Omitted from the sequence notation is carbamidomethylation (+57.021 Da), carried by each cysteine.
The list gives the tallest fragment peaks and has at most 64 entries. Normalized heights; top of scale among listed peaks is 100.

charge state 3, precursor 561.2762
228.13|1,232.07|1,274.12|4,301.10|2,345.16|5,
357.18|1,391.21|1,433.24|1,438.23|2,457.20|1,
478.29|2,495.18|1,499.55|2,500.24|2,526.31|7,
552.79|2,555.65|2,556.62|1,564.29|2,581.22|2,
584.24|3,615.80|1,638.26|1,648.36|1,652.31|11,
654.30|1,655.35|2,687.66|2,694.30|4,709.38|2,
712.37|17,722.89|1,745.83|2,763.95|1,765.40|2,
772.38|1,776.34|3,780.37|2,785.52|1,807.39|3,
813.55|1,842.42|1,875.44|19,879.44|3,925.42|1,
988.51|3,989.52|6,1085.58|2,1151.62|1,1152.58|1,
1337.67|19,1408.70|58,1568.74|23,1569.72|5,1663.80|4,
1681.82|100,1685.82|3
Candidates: {"LCAWYLYGEK(hib)HR": "90%"}
Mods: hydroxyisobutyrylation on K10
Monoisotopic mass: 1680.8082 Da
Precursor error: -0.9 ppm
Intensity explained: 77%
Bond coverage: 8 of 11
Protein: Malonyl-CoA decarboxylase, mitochondrial (Mlycd, Q99J39)
Residues: 400-411
Assigned peaks: 526.31 y(3), 655.35 y(4), 712.37 y(5), 875.44 y(6), 438.23 y(6)^2, 988.51 y(7), 1337.67 y(9), 1408.70 y(10), 1568.74 y(11), 274.12 b(2), 345.16 b(3), 694.30 b(5), 807.39 b(6), 776.34 y(11)-17^2, 745.83 b(11)-17^2, 1681.82 precursor, 581.22 int(CAWY)

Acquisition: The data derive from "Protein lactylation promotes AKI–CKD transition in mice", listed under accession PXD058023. Species of origin: Mus musculus. Sample details: material: kidney. Digestion: trypsin. Recorded on timsTOF Pro. Processing: isotope clusters collapsed and converted to charge 1; other peaks left as measured.